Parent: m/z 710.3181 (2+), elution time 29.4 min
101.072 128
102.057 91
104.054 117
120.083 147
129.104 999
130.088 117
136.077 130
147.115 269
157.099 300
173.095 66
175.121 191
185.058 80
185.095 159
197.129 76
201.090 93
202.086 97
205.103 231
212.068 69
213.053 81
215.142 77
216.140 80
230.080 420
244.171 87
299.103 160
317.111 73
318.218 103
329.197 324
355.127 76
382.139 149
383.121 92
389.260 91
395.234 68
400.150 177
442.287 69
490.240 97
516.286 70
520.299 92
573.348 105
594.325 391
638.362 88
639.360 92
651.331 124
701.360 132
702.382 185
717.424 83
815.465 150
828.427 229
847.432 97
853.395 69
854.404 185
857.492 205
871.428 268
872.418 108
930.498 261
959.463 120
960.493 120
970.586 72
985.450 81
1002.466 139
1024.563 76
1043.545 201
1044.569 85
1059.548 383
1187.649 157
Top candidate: DNSTMGYMMAK[Carbamyl]K [probable]
Chemical formula: C57H94N16O20S3
Explained intensity: 38%
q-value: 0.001
Neutral mass: 1418.622 Da
Residues the ladder does not order: D1-N2, G6-Y7
Fragment matches:
129.104: y1-H2O
230.080: b2
147.115: y1
871.428: y7
854.404: y7-NH3
400.150: b4-H2O
299.103: b3-H2O
1002.466: y8
136.077: imm Y
651.331: y5
104.054: imm M
130.088: y1-NH3
318.218: y2
202.086: a2
520.299: y4
389.260: y3
213.053: b2-NH3
985.450: y8-NH3
317.111: b3
212.068: b2-H2O

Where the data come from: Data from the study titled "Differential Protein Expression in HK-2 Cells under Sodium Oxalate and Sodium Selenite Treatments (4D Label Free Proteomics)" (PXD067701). Taxonomy: Homo sapiens. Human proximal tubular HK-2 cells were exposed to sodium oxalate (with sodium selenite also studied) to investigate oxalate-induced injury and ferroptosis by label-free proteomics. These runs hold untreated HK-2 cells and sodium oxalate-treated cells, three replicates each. Sample conditions: strain: HK-2; material: cells. Protein cleavage by trypsin. These are HCD spectra acquired on Q Exactive.